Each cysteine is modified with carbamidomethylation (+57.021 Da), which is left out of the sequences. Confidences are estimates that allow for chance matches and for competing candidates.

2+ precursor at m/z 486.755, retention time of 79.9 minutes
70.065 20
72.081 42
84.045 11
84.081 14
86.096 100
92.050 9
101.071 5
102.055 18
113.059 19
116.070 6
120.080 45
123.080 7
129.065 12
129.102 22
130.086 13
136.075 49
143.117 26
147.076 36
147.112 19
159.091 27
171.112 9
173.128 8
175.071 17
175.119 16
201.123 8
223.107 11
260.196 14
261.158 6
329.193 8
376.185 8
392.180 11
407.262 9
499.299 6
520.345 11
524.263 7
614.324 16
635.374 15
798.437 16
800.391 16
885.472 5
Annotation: 147.112 = y1 | 260.196 = y2 | 407.262 = y3 | 520.345 = y4 | 635.374 = y5 | 798.437 = y6 | 885.472 = y7 | 175.071 = b2 | 129.102 = y1-H2O | 130.086 = y1-NH3 | 147.076 = a2 | 261.158 = internal LF | 376.185 = internal DLF | 392.180 = internal YDL | 84.081 = Imm-K-NH3 | 86.096 = Imm-L/I | 120.080 = Imm-F | 136.075 = Imm-Y
Assignment: SSYDLFLK
Confidence: almost certain
Alternatives: none close
Modified residues: none
Elemental formula: C46H69N9O14
Theoretical neutral mass: 971.4964 Da
Intensity explained: 57%
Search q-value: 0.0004
Precursor neutral mass: 971.495 Da
Order not shown by the fragments: none

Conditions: Proteolysis was carried out with trypsin. Note that the data were acquired on Q Exactive with HCD fragmentation.